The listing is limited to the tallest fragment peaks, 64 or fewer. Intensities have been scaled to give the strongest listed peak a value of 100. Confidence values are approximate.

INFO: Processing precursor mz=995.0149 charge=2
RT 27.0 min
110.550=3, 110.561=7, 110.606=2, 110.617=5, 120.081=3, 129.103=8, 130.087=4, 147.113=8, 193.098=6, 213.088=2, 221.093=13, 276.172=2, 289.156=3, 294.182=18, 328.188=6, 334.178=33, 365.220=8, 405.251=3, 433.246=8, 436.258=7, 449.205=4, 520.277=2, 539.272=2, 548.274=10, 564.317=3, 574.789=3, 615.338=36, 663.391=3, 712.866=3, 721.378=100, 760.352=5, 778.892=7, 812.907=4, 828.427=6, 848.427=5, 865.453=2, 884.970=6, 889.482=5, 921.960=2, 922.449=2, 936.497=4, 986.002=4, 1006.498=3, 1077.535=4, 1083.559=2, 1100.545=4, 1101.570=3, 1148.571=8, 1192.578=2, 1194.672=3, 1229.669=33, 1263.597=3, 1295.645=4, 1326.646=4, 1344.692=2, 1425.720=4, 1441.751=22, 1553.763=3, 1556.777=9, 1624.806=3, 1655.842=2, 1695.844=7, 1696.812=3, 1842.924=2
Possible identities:
  GYLVDPDPSRPEVQAAFK - high, 99%
Modified residues: none; Calculated mass: 1988.0003 Da; Error: +7.5 ppm; Cleavages seen: 13 of 17; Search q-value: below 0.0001; Measured neutral mass: 1988.015 Da
Peak assignments:
110.550=3 <none>, 110.561=7 <none>, 110.606=2 <none>, 110.617=5 <none>, 120.081=3 <immonium F>, 129.103=8 <y1-H2O>, 130.087=4 <y1-NH3>, 147.113=8 <y1>, 193.098=6 <a2>, 213.088=2 <int(DP)>, 221.093=13 <b2>, 276.172=2 <y2-H2O>, 289.156=3 <none>, 294.182=18 <y2>, 328.188=6 <int(LVD)>, 334.178=33 <b3>, 365.220=8 <y3>, 405.251=3 <a4>, 433.246=8 <b4>, 436.258=7 <y4>, 449.205=4 <none>, 520.277=2 <a5>, 539.272=2 <none>, 548.274=10 <b5>, 564.317=3 <y5>, 574.789=3 <none>, 615.338=36 <y11^2>, 663.391=3 <y6>, 712.866=3 <y13-NH3^2>, 721.378=100 <y13^2>, 760.352=5 <b7>, 778.892=7 <y14^2>, 812.907=4 <b15^2>, 828.427=6 <y15^2>, 848.427=5 <b16^2>, 865.453=2 <none>, 884.970=6 <y16^2>, 889.482=5 <y8>, 921.960=2 <b17^2>, 922.449=2 <none>, 936.497=4 <none>, 986.002=4 <precursor-H2O^2>, 1006.498=3 <none>, 1077.535=4 <none>, 1083.559=2 <none>, 1100.545=4 <b10>, 1101.570=3 <none>, 1148.571=8 <none>, 1192.578=2 <none>, 1194.672=3 <none>, 1229.669=33 <y11>, 1263.597=3 <none>, 1295.645=4 <none>, 1326.646=4 <b12>, 1344.692=2 <y12>, 1425.720=4 <b13>, 1441.751=22 <y13>, 1553.763=3 <b14>, 1556.777=9 <y14>, 1624.806=3 <b15>, 1655.842=2 <y15>, 1695.844=7 <b16>, 1696.812=3 <none>, 1842.924=2 <b17>

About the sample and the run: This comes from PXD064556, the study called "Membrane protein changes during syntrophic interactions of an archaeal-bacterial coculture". The study's record names Nitratidesulfovibrio vulgaris str. Hildenborough and Methanococcus maripaludis S2. Sample conditions: material: whole cells; medium: CCMA medium, anaerobic, 37 °C; time: stationary phase. Peptides were produced with trypsin as the protease. The peptide ions were fragmented by HCD; the mass spectrometer was Orbitrap Exploris 480.